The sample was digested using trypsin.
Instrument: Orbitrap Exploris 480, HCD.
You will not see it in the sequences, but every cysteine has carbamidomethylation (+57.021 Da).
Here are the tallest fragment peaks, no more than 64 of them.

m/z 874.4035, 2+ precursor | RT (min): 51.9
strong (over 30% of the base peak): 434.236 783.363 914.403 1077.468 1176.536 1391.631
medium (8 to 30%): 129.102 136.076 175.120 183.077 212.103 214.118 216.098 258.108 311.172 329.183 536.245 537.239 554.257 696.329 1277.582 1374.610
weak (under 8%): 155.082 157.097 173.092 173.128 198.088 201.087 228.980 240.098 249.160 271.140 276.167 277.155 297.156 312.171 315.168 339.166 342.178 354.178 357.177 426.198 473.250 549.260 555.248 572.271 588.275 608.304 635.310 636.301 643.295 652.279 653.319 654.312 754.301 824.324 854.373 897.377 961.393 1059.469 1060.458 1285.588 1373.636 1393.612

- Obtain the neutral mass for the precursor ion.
  From (m/z − 1.00728) × 2 we get 1746.792 Da.

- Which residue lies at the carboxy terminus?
  R (arginine).

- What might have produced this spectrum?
  EAGVNTVYMSFDGTTR - 99%

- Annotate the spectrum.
  internal GV-CO: 129.102
Y immonium: 136.076
internal GV: 157.097
a2: 173.092
y1: 175.120
b2-H2O: 183.077
internal NT-H2O: 198.088
b2: 201.087
internal VN: 214.118
internal NT: 216.098
b3-H2O: 240.098
b3: 258.108
internal GVN: 271.140
y2: 276.167
internal VNT-H2O: 297.156
internal VNT: 315.168
a4: 329.183
b4-H2O: 339.166
internal AGVN: 342.178
b4: 357.177
y4: 434.236
y5: 549.260
b6-H2O: 554.257
b6: 572.271
b7-H2O: 653.319
b7-NH3: 654.312
y6: 696.329
y7: 783.363
y8-NH3: 897.377
y8: 914.403
y9: 1077.468
y10: 1176.536
y11: 1277.582
y12-NH3: 1374.610
y12: 1391.631

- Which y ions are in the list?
  y1, y2, y4, y5, y6, y7, y8, y9, y10, y11 and y12.

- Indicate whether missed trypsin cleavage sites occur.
  No.

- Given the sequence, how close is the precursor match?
  m/z calculated: 874.4014. Resulting error: +2.4 ppm.

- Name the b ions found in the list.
  b2, b3, b4 and b6.